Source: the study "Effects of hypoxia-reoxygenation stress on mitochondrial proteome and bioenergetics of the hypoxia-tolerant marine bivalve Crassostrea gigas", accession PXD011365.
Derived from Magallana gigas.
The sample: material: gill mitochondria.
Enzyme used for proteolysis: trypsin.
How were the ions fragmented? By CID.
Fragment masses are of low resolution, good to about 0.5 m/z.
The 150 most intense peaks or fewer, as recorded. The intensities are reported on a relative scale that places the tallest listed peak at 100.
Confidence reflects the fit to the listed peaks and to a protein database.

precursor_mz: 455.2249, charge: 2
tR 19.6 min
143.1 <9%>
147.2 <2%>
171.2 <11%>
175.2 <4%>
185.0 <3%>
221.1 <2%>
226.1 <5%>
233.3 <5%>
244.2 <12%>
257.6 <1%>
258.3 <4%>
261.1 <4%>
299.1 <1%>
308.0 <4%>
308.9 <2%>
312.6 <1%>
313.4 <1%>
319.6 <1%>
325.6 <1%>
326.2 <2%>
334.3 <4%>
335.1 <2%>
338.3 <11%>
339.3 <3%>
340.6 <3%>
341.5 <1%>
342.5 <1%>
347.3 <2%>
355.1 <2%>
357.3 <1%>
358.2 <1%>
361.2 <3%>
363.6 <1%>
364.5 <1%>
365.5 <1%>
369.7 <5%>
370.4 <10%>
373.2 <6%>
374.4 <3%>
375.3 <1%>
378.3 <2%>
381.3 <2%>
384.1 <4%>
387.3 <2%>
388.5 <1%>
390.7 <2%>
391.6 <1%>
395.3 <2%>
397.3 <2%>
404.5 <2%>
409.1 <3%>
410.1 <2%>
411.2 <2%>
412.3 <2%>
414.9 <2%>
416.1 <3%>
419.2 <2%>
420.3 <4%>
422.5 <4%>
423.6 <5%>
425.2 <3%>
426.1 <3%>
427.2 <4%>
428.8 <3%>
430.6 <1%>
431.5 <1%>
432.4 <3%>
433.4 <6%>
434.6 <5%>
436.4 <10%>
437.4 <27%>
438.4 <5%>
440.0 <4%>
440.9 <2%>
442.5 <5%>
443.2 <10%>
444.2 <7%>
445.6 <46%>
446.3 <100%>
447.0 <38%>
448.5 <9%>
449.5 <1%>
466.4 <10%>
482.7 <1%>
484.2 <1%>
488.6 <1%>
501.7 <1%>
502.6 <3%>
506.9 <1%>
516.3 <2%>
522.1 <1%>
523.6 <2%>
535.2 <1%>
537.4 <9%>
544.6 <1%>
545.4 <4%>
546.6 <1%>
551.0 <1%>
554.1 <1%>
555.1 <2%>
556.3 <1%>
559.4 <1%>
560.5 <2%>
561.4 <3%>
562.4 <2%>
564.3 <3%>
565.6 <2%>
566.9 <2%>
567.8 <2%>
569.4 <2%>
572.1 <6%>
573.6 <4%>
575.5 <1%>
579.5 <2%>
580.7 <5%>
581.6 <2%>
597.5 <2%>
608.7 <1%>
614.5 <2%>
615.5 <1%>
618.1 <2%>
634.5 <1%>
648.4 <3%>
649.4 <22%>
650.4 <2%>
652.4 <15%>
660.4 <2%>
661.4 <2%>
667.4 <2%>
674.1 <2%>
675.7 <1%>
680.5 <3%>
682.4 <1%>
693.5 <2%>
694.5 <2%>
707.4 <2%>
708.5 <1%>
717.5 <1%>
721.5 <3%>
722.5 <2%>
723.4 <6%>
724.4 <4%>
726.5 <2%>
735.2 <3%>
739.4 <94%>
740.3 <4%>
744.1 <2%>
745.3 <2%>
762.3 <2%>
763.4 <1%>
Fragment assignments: [(175.2, "y1 +R"), (338.3, "y2 +Y"), (466.4, "y3 +Q"), (537.4, "y4 +A"), (652.4, "y5 +D"), (739.4, "y6 +S"), (370.4, "y6++"), (171.2, "b2 +GI"), (258.3, "b3 +S"), (373.2, "b4 +D"), (143.1, "a2"), (446.3, "prec-H2O++"), (740.3, "y6 M+1")]
Putative IDs: {"GISDAQYR": 0.99}
Modifications: none | Chemical formula: C38H60N12O14 | Explained intensity: 38% | Bond coverage: 6 of 7 | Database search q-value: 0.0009 | Precursor neutral mass: 908.435 Da | Order taken from the database: G1-I2